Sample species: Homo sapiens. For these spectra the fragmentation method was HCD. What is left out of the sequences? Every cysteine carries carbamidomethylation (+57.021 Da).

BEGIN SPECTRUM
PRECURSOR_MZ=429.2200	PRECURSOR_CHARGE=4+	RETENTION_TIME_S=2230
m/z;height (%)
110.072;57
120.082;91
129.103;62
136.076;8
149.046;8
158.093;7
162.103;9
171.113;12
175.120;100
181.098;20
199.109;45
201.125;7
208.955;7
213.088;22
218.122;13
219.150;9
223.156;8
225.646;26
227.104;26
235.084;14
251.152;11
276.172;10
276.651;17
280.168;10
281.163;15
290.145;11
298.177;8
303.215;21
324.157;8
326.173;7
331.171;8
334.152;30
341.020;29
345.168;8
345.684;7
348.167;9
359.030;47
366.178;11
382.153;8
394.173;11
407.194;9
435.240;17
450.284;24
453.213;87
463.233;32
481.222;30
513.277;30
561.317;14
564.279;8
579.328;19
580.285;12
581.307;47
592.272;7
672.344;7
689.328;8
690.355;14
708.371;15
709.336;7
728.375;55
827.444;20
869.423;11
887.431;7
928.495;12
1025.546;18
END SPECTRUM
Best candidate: PDIHPEPTVFKYDR
Assignment confidence: 99%
Modifications: none | Cleavages seen: 11 of 13
Annotation:
* 110.072 = imm(H)
* 120.082 = imm(F)
* 136.076 = imm(Y)
* 158.093 = y(1)-17
* 171.113 = int. PT-28
* 175.120 = y(1)
* 181.098 = int. PT-18
* 199.109 = int. PT
* 201.125 = int. TV
* 213.088 = b(2)
* 223.156 = int. IH-28
* 227.104 = int. PE
* 251.152 = int. IH
* 276.172 = int. FK
* 290.145 = y(2)
* 298.177 = a(3)
* 324.157 = int. PEP
* 326.173 = b(3)
* 345.168 = b(6)^2
* 366.178 = int. DIH
* 407.194 = int. KYD
* 435.240 = a(4)
* 453.213 = y(3)
* 463.233 = b(4)
* 513.277 = y(8)^2
* 564.279 = y(4)-17
* 581.307 = y(4)
* 689.328 = b(6)
* 728.375 = y(5)
* 827.444 = y(6)
* 869.423 = b(8)-18
* 887.431 = b(8)
* 928.495 = y(7)
* 1025.546 = y(8)